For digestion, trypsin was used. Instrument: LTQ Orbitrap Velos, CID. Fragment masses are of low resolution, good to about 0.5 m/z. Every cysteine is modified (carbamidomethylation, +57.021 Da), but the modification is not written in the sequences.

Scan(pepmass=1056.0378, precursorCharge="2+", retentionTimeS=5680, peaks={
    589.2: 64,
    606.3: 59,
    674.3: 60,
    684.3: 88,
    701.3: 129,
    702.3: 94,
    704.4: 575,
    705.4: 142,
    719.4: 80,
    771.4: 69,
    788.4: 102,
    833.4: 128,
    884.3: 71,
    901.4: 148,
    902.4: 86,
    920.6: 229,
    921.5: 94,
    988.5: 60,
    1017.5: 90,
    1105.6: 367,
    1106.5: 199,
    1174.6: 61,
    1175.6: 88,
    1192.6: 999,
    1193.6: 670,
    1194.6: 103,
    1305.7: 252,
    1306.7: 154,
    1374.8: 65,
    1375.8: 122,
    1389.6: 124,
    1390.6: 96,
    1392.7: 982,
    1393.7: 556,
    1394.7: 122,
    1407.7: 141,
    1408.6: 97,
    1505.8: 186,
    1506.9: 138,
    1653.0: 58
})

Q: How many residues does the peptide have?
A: Peptide length = 20 residues.

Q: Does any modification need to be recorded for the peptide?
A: No modification to report.

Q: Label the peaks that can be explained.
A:
- y6, 704.4
- y7, 833.4
- y8, 920.6
- y10, 1105.6
- y11, 1192.6
- y12, 1305.7
- y13, 1392.7
- y14, 1505.8
- y15, 1653.0
- y16^2+, 884.3
- b6, 606.3
- b7, 719.4
- b14, 1407.7
- y9-NH3, 1017.5
- y11-NH3, 1175.6
- y13-H2O, 1374.8
- y13-NH3, 1375.8
- b6-NH3, 589.2
- b7-H2O, 701.3
- b8-H2O, 788.4
- b9-H2O, 901.4
- b10-H2O, 988.5
- b14-H2O, 1389.6
- y6 M+1, 705.4
- y8 M+1, 921.5
- y10 M+1, 1106.5
- y11 M+1, 1193.6
- y12 M+1, 1306.7
- y13 M+1, 1393.7
- b14 M+1, 1408.6
- y14 M+1, 1506.9

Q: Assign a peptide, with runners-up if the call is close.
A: AGTNDFISLSANSEPSFLIK [secure]

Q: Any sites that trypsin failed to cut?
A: There are none.

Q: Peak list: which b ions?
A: b6, b7 and b14.

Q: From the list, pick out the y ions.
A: y6, y7, y8, y10, y11, y12, y13, y14, y15 and y16.

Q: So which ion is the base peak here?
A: m/z 1192.6 corresponds to y11, i.e. the last 11 residues (SANSEPSFLIK), charge 1+.